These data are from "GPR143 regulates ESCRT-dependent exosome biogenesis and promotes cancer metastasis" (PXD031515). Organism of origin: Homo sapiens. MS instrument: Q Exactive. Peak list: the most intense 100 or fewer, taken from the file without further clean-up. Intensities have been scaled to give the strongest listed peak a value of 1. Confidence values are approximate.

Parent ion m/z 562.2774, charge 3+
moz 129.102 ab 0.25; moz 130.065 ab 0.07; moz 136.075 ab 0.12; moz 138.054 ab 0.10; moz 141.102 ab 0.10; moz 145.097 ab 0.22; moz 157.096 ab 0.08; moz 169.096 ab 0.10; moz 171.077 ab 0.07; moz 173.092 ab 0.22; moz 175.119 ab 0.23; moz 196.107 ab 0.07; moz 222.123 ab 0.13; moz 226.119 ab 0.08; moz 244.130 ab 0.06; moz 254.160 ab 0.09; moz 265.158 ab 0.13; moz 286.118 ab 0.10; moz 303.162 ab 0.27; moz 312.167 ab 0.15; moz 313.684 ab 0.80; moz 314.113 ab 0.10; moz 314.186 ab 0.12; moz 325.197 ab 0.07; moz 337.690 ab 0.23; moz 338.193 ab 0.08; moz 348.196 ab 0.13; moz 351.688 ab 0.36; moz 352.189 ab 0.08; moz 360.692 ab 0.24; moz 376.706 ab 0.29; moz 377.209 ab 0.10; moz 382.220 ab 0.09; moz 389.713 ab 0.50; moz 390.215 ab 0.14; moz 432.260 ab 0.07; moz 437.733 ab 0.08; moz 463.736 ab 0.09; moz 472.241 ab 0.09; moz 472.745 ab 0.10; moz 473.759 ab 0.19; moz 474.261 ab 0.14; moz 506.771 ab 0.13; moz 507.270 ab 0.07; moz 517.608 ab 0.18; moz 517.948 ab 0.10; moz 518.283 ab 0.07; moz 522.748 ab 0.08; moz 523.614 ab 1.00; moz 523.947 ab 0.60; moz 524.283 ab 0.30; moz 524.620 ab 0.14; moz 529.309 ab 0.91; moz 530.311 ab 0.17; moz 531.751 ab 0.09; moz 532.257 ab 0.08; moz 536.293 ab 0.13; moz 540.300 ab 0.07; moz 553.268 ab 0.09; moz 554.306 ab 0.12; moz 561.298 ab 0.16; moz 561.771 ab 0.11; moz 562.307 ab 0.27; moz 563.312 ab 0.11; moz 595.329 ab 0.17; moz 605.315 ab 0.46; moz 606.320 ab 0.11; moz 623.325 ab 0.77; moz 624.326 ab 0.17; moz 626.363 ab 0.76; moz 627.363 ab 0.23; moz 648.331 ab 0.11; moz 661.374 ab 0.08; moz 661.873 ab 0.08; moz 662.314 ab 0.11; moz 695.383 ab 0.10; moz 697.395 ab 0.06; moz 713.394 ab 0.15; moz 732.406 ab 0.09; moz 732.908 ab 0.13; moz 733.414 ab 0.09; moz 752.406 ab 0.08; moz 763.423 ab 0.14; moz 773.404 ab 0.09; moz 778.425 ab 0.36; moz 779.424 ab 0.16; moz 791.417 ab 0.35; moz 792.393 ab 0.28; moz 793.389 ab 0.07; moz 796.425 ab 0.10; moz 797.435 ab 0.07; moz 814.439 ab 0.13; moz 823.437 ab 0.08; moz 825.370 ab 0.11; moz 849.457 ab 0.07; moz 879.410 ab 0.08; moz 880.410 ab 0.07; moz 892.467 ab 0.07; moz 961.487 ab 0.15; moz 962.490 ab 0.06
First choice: RPAGPGSPATS[+79.9663]PPASVR (moderate); RPAGPGSPAT[+79.9663]SPPASVR (very low); RPAGPGS[+79.9663]PATSPPASVR (very low)
Precursor neutral mass: 1683.810 Da
Fragment assignments (top candidate):
141.102 → int PA-CO
145.097 → int AT-CO
169.096 → int PA
173.092 → int AT
175.119 → y(1)
226.119 → int PAG
254.160 → b(2)
265.158 → y(5)^2
303.162 → b(7)-H2O^2
312.167 → b(7)^2
313.684 → y(6)^2
314.186 → y(6)^2 isotope
325.197 → b(3)
348.196 → y(7)-H3PO4^2
351.688 → b(8)-H2O^2
352.189 → b(8)-H2O^2 isotope
360.692 → b(8)^2
382.220 → b(4)
432.260 → y(4)
437.733 → b(10)-H2O^2
522.748 → y(10)-H2O^2
529.309 → y(5)
530.311 → y(5) isotope
531.751 → y(10)^2
532.257 → y(10)^2 isotope
536.293 → b(6)
595.329 → a(7)
605.315 → b(7)-H2O
606.320 → b(7)-H2O isotope
623.325 → b(7)
624.326 → b(7) isotope
626.363 → y(6)
627.363 → y(6) isotope
695.383 → y(7)-H3PO4
763.423 → a(9)
773.404 → b(9)-H2O
791.417 → b(9)
796.425 → y(8)-H3PO4
797.435 → y(8)-H3PO4 isotope
892.467 → b(10)
961.487 → b(11)-H3PO4
962.490 → b(11)-H3PO4 isotope